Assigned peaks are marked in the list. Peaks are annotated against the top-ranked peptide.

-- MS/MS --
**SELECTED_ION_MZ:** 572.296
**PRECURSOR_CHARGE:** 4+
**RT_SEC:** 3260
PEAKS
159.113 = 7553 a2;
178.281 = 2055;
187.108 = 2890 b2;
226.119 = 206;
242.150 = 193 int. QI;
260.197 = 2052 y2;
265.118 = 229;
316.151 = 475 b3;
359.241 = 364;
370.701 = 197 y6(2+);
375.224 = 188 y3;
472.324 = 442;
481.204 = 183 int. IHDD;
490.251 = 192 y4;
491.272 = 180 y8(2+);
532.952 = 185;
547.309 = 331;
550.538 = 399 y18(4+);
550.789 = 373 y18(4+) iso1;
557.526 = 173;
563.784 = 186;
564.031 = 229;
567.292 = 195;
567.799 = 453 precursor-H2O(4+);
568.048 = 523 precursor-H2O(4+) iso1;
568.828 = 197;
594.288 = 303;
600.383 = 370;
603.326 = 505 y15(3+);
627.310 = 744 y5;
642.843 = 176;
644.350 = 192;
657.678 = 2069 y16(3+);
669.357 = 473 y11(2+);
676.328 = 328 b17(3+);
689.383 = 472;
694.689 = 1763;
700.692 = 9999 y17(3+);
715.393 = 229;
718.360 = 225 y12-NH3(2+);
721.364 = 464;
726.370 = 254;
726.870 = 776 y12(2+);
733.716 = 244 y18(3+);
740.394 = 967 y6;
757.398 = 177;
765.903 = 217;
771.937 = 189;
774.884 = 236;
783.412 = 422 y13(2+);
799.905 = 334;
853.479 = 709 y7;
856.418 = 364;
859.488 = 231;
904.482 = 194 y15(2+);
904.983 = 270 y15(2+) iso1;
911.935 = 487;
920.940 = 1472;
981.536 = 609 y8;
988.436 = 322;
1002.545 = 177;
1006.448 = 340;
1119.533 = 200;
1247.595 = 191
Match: SVEYNKLDDQIQIIHDDLK, almost certain, 99%
Modified residues: none
Elemental formula: C100H160N26O35
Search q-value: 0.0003
Source protein: Probable RNA methyltransferase YabB (yabB, P37543)
Species: Bacillus subtilis
Precursor neutral mass: 2285.155 Da
Residues the ladder does not order: N5-K6, D9-I11, L18-K19

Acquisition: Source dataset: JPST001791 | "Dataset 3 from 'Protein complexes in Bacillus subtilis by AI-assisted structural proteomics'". Sample from Bacillus subtilis subsp. subtilis str. 168. Experimental condition: strain: 168; material: cells, soluble proteome; treatment: in-cell crosslinking with DSSO; extract: crosslinked peptides enriched by cation exchange and size exclusion chromatography. The peptides result from digestion with trypsin. Instrument | Orbitrap Fusion Lumos.